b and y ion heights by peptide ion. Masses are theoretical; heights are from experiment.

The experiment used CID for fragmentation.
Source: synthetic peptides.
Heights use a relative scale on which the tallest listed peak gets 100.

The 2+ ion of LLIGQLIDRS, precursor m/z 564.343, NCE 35
227.175(33.2) = b2
262.151(7.9) = y2
302.177(0.1) = y5^2
340.259(9.5) = b3
366.206(2.2) = y6^2
377.178(23.9) = y3
397.281(4.0) = b4
451.259(61.1) = y8^2
490.262(38.5) = y4
507.801(12.2) = y9^2
511.821(100.0) = b9^2
525.340(13.5) = b5
603.346(27.0) = y5
638.424(16.8) = b6
731.405(11.2) = y6
751.508(12.4) = b7
788.426(83.6) = y7
866.535(7.1) = b8
901.510(82.6) = y8
1014.594(2.1) = y9
1022.636(0.4) = b9

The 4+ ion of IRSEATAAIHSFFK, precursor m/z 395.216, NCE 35
147.113(5.1) = y1
179.116(1.9) = b3^2
221.128(0.5) = y3^2
222.452(0.6) = y5^3
243.637(23.2) = b4^2
260.146(0.6) = y6^3
264.644(23.5) = y4^2
270.192(16.8) = b2
279.156(40.2) = b5^2
283.825(2.3) = y7^3
294.181(7.9) = y2
307.504(27.6) = y8^3
329.680(28.4) = b6^2
333.174(13.1) = y5^2
341.187(55.0) = y9^3
357.224(4.6) = b3
364.866(24.7) = y10^3
365.198(24.7) = b7^2
379.872(14.9) = b11^3
389.716(10.9) = y6^2
407.880(4.3) = y11^3
425.235(46.7) = y7^2
436.891(82.3) = y12^3
441.250(6.7) = y3
457.259(1.9) = b9^2
460.753(84.1) = y8^2
477.917(31.6) = b13^3
486.267(26.0) = b4
488.925(19.4) = y13^3
511.277(100.0) = y9^2
525.788(3.4) = b10^2
528.282(33.5) = y4
546.795(34.1) = y10^2
557.304(29.3) = b5
569.304(1.5) = b11^2
611.317(1.0) = y11^2
654.833(1.0) = y12^2
658.352(10.3) = b6
665.341(3.1) = y5
716.373(0.2) = b13^2
729.389(0.7) = b7
778.425(1.3) = y6
849.462(0.8) = y7
920.499(1.5) = y8

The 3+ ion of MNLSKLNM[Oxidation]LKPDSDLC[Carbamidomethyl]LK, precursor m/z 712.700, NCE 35
210.617(0.6) = y3^2
246.091(13.1) = b2
260.197(1.7) = y2
267.159(1.3) = y4^2
287.655(4.0) = b5^2
344.197(2.7) = b6^2
359.175(6.6) = b3
368.189(2.4) = y6^2
401.218(3.4) = b7^2
420.228(4.8) = y3
446.207(6.0) = b4
474.229(14.1) = y8^2
474.736(14.1) = b8^2
531.278(8.8) = b9^2
533.312(22.8) = y4
538.276(12.5) = y9^2
574.302(5.3) = b5
594.818(13.2) = y10^2
595.325(11.4) = b10^2
643.852(8.4) = b11^2
648.339(27.0) = y5
668.336(18.4) = y11^2
687.386(15.6) = b6
701.365(48.6) = b12^2
725.357(10.8) = y12^2
735.371(18.0) = y6
744.881(4.4) = b13^2
781.899(29.5) = y13^2
801.429(13.8) = b7
802.395(26.8) = b14^2
845.947(18.4) = y14^2
850.398(12.7) = y7
858.937(14.1) = b15^2
889.463(52.7) = y15^2
938.952(13.6) = b16^2
946.005(28.6) = y16^2
947.450(100.0) = y8
948.464(52.6) = b8
995.494(17.1) = b17^2
1061.548(22.6) = b9
1075.545(2.4) = y9
1188.629(1.5) = y10
1189.643(7.2) = b10
1286.696(0.7) = b11
1335.665(0.3) = y11

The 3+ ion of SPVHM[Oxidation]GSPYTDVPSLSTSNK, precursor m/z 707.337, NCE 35
261.156(0.5) = y2
268.637(0.1) = y5^2
284.160(0.5) = b3
284.631(0.5) = b5^2
313.142(0.3) = b6^2
325.179(0.1) = y6^2
348.188(0.6) = y3
356.658(0.2) = b7^2
368.695(0.2) = y7^2
405.184(0.3) = b8^2
417.222(29.5) = y8^2
421.219(0.4) = b4
449.235(1.8) = y4
466.756(2.1) = y9^2
486.716(2.1) = b9^2
524.269(0.3) = y10^2
536.267(4.4) = y5
537.240(5.2) = b10^2
568.255(0.9) = b5
574.793(1.0) = y11^2
594.753(14.6) = b11^2
625.276(0.6) = b6
644.287(100.0) = b12^2
649.352(2.9) = y6
656.325(0.9) = y12^2
692.814(3.0) = b13^2
712.308(0.9) = b7
736.330(4.5) = b14^2
736.384(4.5) = y7
748.367(0.1) = y14^2
776.878(0.1) = y15^2
792.872(3.8) = b15^2
809.361(0.1) = b8
833.436(88.4) = y8
836.388(4.2) = b16^2
850.396(0.3) = y16^2
886.912(0.6) = b17^2
918.925(0.9) = y17^2
930.428(0.4) = b18^2
932.505(2.9) = y9
968.459(0.3) = y18^2
972.424(2.0) = b9
1047.532(3.7) = y10
1073.472(0.7) = b10
1148.579(1.9) = y11
1188.499(2.1) = b11
1287.567(9.6) = b12
1311.643(0.2) = y12
1408.695(0.1) = y13
1471.652(0.1) = b14

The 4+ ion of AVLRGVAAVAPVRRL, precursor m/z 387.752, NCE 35
132.102(0.1) = y1
171.113(4.1) = b2
214.147(0.1) = y5^3
220.653(0.1) = b4^2
249.163(0.1) = b5^2
270.848(0.3) = y7^3
272.190(0.1) = y4^2
284.197(0.1) = b3
288.203(0.1) = y2
294.527(1.3) = y8^3
298.698(3.7) = b6^2
318.207(3.9) = y9^3
320.716(0.6) = y5^2
334.216(1.3) = b7^2
351.229(0.1) = y10^3
356.235(2.2) = y6^2
369.735(1.4) = b8^2
370.237(0.5) = y11^3
405.769(4.0) = y7^2
419.269(0.2) = b9^2
422.270(2.0) = y12^3
440.298(0.4) = b4
441.288(7.0) = y8^2
444.304(0.1) = y3
459.965(100.0) = y13^3
476.806(8.7) = y9^2
492.988(4.2) = y14^3
497.319(0.8) = b5
526.340(0.1) = y10^2
552.848(0.1) = b12^2
554.851(0.5) = y11^2
596.388(1.8) = b6
640.425(0.1) = y5
667.425(0.6) = b7
738.462(0.1) = b8
837.531(0.1) = b9

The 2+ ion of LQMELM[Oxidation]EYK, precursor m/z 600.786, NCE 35
242.150(24.1) = b2
310.176(4.1) = y2
350.173(0.3) = y5^2
373.190(4.4) = b3
439.219(3.4) = y3
480.214(2.3) = y7^2
502.233(3.4) = b4
544.244(9.3) = y8^2
586.254(7.3) = y4
615.317(2.0) = b5
699.338(10.4) = y5
762.352(2.5) = b6
828.381(19.9) = y6
891.395(4.0) = b7
959.421(100.0) = y7
1054.458(4.5) = b8
1087.480(1.2) = y8

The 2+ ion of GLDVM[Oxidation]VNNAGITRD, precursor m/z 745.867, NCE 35
286.140(11.9) = b3
290.146(9.7) = y2
385.208(9.0) = b4
391.194(51.4) = y3
480.249(3.1) = y9^2
504.278(18.3) = y4
532.244(18.7) = b5
553.767(8.8) = y10^2
561.299(53.2) = y5
603.301(28.5) = y11^2
631.312(46.5) = b6
632.336(42.8) = y6
660.814(21.8) = y12^2
679.348(100.0) = b13^2
717.356(66.0) = y13^2
745.355(0.3) = b7
746.379(0.3) = y7
859.398(11.0) = b8
860.422(66.8) = y8
930.435(20.0) = b9
959.490(44.5) = y9
987.456(6.4) = b10
1100.541(28.3) = b11
1106.526(42.5) = y10
1201.588(7.1) = b12
1205.594(6.6) = y11
1320.621(1.0) = y12
1357.689(0.3) = b13

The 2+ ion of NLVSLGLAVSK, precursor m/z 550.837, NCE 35
228.134(27.5) = b2
234.145(8.1) = y2
327.203(47.8) = b3
333.213(9.8) = y3
344.224(0.1) = y7^2
404.250(10.8) = y4
414.235(6.3) = b4
437.274(2.1) = y9^2
493.816(2.3) = y10^2
517.334(6.4) = y5
527.319(9.5) = b5
574.356(37.5) = y6
584.340(2.7) = b6
687.440(11.0) = y7
697.424(4.6) = b7
768.461(8.1) = b8
774.472(100.0) = y8
867.530(11.2) = b9
873.540(91.3) = y9
954.562(3.0) = b10
986.624(0.1) = y10

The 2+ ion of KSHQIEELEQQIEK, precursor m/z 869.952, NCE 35
276.155(3.8) = y2
353.193(5.3) = b3
389.239(5.0) = y3
426.714(1.0) = b7^2
444.245(0.3) = y7^2
481.252(4.3) = b4
483.256(4.8) = b8^2
517.298(6.5) = y4
547.777(3.0) = b9^2
573.288(3.4) = y9^2
594.336(13.8) = b5
611.807(10.6) = b10^2
645.357(14.0) = y5
675.836(18.2) = b11^2
723.378(100.0) = b6
732.378(15.0) = b12^2
762.389(61.4) = y12^2
774.399(15.1) = y6
796.899(39.5) = b13^2
805.905(62.8) = y13^2
852.421(92.3) = b7
887.483(14.4) = y7
965.505(12.1) = b8
1016.526(15.9) = y8
1094.548(22.4) = b9
1145.568(33.4) = y9
1222.606(17.7) = b10
1258.652(29.6) = y10
1350.665(10.9) = b11
1386.711(13.6) = y11
1463.749(17.1) = b12
1523.770(4.6) = y12
1592.792(4.3) = b13
1610.802(2.8) = y13

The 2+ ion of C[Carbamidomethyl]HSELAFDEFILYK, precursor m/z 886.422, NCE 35
298.097(31.2) = b2
310.176(10.7) = y2
385.129(6.8) = b3
423.184(18.9) = b7^2
423.260(18.9) = y3
464.245(0.1) = y7^2
514.171(14.9) = b4
536.344(10.6) = y4
545.219(2.8) = b9^2
573.297(1.6) = y9^2
618.753(7.4) = b10^2
627.255(33.9) = b5
675.295(7.3) = b11^2
683.413(13.6) = y5
694.361(3.4) = y11^2
698.293(33.6) = b6
731.837(4.8) = b12^2
806.406(16.3) = y13^2
812.455(30.9) = y6
813.369(10.5) = b13^2
845.361(17.1) = b7
927.482(26.3) = y7
960.388(14.9) = b8
1074.551(73.6) = y8
1089.431(9.9) = b9
1145.588(100.0) = y9
1236.499(15.6) = b10
1258.672(49.4) = y10
1349.583(24.3) = b11
1387.714(32.0) = y11
1462.667(18.4) = b12
1474.746(89.1) = y12
1625.730(8.6) = b13